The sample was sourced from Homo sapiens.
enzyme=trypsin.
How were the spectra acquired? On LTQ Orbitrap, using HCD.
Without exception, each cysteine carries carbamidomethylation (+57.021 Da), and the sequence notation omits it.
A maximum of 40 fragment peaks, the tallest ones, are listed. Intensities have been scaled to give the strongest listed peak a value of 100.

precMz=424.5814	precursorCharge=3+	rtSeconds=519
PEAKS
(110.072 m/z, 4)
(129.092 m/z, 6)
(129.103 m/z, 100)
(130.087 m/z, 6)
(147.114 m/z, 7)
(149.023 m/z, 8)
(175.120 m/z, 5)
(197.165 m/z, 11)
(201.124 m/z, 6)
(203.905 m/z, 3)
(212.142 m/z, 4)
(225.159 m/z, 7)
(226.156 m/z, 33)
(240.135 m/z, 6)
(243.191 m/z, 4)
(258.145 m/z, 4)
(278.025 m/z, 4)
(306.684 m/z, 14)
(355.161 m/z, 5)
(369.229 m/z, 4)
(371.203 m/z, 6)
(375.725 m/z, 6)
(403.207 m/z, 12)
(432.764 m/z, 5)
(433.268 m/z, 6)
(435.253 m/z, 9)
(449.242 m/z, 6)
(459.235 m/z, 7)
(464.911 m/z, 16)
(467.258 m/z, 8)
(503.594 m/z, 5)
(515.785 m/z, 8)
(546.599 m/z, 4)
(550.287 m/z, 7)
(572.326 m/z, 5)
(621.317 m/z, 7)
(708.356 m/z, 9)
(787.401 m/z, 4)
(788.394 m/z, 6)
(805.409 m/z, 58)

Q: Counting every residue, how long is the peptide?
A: It has 12 residues.

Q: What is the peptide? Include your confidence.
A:
* KLPKPSATSSQK, almost certain

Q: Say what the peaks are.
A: y1-18 (129.103), y1-17 (130.087), y1 (147.114), b2-17 (225.159), y2-17 (258.145), y8^2 (403.207), y4 (449.242), y9^2 (467.258), y10^2 (515.785), y5 (550.287), y11^2 (572.326), y6 (621.317), y7 (708.356), y8-18 (787.401), y8-17 (788.394), y8 (805.409)

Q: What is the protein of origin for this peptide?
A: Isoform 3 of Outer dense fiber protein 2 (ODF2, Q5BJF6-3), residues 26 to 37.

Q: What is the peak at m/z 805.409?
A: The peak at m/z 805.409 is y8: the last 8 residues (PSATSSQK), charge 1+.